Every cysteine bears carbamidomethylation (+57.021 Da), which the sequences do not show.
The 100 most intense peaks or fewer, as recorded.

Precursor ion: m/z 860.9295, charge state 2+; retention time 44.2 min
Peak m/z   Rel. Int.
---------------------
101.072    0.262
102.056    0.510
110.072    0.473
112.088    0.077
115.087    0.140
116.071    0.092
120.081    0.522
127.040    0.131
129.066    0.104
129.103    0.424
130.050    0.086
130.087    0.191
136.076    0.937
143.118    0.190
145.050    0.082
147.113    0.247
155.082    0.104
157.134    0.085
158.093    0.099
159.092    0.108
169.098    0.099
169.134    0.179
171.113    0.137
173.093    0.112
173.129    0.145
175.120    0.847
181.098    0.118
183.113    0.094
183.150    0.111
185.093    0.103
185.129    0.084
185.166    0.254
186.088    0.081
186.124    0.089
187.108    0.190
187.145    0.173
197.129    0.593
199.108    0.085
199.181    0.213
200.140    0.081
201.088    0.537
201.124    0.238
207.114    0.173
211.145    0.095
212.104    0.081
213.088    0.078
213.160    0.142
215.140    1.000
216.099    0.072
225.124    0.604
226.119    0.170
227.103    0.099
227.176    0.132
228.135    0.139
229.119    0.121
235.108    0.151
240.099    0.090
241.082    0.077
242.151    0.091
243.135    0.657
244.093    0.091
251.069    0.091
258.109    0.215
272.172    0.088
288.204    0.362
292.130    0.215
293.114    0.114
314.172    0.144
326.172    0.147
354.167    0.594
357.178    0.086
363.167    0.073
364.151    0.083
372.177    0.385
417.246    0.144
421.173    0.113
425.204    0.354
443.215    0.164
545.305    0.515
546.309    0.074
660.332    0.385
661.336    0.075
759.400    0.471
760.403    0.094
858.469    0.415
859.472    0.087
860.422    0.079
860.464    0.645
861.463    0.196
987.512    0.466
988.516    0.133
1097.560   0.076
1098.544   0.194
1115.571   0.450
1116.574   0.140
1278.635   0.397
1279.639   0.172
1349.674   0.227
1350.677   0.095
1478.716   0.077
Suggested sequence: ELEAYQQ[Deamidated]VVDQQ[Deamidated]LR
Posterior probability: 95%
Mods: deamidation on Q7 and deamidation on Q12 | Formula: C74H117N19O28 | Calculated mass: 1719.8315 Da | Intensity explained: 63% | Neutral mass: 1719.844 Da
Peak assignments: 101.07 is imm. Q, 102.06 is a1, 112.09 is imm. R-NH3, 136.08 is imm. Y, 158.09 is y1-NH3, 173.09 is internal-EA-CO, 175.12 is y1, 201.09 is internal-EA, 201.12 is internal-Q[Deamidated]V-CO, 207.11 is internal-AY-CO, 215.14 is a2, 216.10 is internal-DQ-CO, 225.12 is b2-H2O, 229.12 is internal-Q[Deamidated]V, 235.11 is internal-AY, 243.14 is b2, 244.09 is internal-DQ, 258.11 is internal-QQ[Deamidated], 288.20 is y2, 292.13 is internal-YQ, 314.17 is internal-LEA, 354.17 is b3-H2O, 357.18 is internal-QQ[Deamidated]V, 363.17 is internal-AYQ, 364.15 is internal-EAY, 372.18 is b3, 417.25 is y3, 421.17 is internal-YQQ[Deamidated], 425.20 is b4-H2O, 443.22 is b4, 545.31 is y4, 546.31 is y4 isotope, 660.33 is y5, 661.34 is y5 isotope, 759.40 is y6, 760.40 is y6 isotope, 858.47 is y7, 859.47 is y7 isotope, 987.51 is y8, 988.52 is y8 isotope, 1097.56 is y9-H2O, 1098.54 is y9-NH3, 1115.57 is y9, 1116.57 is y9 isotope, 1278.64 is y10, 1279.64 is y10 isotope, 1349.67 is y11, 1350.68 is y11 isotope, 1478.72 is y12

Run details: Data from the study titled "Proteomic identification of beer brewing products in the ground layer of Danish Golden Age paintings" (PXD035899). Sample details: material: painting ground layer (canvas). Digested with trypsin. Fragment spectra were generated by HCD and measured on Q Exactive HF.